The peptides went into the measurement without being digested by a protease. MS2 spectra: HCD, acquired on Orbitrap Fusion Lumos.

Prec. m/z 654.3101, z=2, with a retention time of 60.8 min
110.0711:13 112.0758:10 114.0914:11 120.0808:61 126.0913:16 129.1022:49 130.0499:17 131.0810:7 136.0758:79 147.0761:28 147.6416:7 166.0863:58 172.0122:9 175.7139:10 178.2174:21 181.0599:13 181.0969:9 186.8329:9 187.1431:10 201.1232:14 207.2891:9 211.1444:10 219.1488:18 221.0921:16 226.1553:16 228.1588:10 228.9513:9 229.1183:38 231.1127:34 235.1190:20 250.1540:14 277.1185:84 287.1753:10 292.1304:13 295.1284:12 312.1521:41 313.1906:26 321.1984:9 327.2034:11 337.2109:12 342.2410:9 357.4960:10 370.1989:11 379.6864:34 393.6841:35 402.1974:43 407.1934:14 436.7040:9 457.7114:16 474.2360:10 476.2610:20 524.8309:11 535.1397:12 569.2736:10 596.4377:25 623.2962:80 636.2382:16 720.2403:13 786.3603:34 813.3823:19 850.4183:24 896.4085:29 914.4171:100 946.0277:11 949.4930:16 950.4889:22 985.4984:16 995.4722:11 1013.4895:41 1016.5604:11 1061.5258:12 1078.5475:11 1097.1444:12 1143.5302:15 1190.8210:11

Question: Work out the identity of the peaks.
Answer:
- y1, 166.0863
- y2, 295.1284
- b2, 235.1190
- b4, 476.2610
- b5, 623.2962
- b5++, 312.1521
- b6, 786.3603
- b6++, 393.6841
- b7, 914.4171
- b7++, 457.7114
- b8, 1013.4895
- y2-H2O, 277.1185
- b7-CH4SO, 850.4183
- b7-H2O, 896.4085
- b8-CH4SO, 949.4930
- b8-H2O, 995.4722
- a8, 985.4984
- int. VE-CO, 201.1232
- int. PI, 211.1444
- int. VE, 229.1183
- int. YQ, 292.1304
- immonium H, 110.0711
- immonium F, 120.0808
- immonium Y, 136.0758

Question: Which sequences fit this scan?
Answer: HPIQM[+15.9949]YQVEF
Reliability: 0.99

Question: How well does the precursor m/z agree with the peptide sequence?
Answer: m/z (calc) = 654.3081; error = +3.1 ppm.